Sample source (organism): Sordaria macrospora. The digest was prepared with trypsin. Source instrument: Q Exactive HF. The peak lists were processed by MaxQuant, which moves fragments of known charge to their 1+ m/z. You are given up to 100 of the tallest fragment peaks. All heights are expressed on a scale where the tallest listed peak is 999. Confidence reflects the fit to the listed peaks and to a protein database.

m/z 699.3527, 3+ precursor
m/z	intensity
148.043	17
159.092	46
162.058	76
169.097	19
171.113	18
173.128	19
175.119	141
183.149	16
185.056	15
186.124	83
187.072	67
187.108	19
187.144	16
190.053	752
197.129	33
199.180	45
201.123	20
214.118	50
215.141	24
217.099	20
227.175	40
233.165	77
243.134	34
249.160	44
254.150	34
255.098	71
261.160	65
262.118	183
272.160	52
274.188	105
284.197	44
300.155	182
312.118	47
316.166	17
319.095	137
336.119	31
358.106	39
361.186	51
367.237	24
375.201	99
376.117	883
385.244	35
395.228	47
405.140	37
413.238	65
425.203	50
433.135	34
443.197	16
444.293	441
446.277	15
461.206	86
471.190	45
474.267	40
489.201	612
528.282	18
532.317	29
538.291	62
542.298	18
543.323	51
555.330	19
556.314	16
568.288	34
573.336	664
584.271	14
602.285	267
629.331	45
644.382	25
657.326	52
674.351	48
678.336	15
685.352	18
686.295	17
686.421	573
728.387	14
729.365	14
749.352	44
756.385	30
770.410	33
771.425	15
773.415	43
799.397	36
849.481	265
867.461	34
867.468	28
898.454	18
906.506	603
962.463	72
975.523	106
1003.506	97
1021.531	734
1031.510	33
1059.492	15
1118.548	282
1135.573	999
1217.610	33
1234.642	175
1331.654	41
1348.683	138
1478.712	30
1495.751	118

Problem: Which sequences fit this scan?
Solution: [+42.0106]-M[+15.9949]EGLLFNVNNGYIEGIVR
Estimated probability: 99%
Lower-ranked matches: none found

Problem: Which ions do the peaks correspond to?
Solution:
| m/z | ion |
|---|---|
| 175.12 | y1 +R |
| 274.19 | y2 +V |
| 444.29 | y4 +GI |
| 573.34 | y5 +E |
| 686.42 | y6 +I |
| 849.48 | y7 +Y |
| 906.51 | y8 +G |
| 674.35 | y12²⁺ |
| 190.05 | b1 +[+42.0106]-M[+15.9949] |
| 319.10 | b2 +E |
| 376.12 | b3 +G |
| 489.20 | b4 +L |
| 602.29 | b5 +L |
| 749.35 | b6 +F |
| 962.46 | b8 +NV |
| 555.33 | y5-H2O |
| 556.31 | y5-NH3 |
| 255.10 | b2-CH4SO |
| 312.12 | b3-CH4SO |
| 358.11 | b3-H2O |
| 425.20 | b4-CH4SO |
| 471.19 | b4-H2O |
| 538.29 | b5-CH4SO |
| 584.27 | b5-H2O |
| 685.35 | b6-CH4SO |
| 799.40 | b7-CH4SO |
| 1059.49 | b9-NH3 |
| 162.06 | a1 |
| 461.21 | a4 |
| 171.11 | internal GL |
| 186.12 | internal NV-CO |
| 187.07 | internal EG |
| 199.18 | internal LL-CO |
| 214.12 | internal NV |
| 215.14 | internal IE-CO |
| 227.18 | internal LL |
| 233.17 | internal LF-CO |
| 243.13 | internal IE |
| 261.16 | internal LF |
| 262.12 | internal FN |
| 284.20 | internal GLL |
| 300.16 | internal EGL |
| 361.19 | internal FNV |
| 375.20 | internal LFN |
| 413.24 | internal EGLL |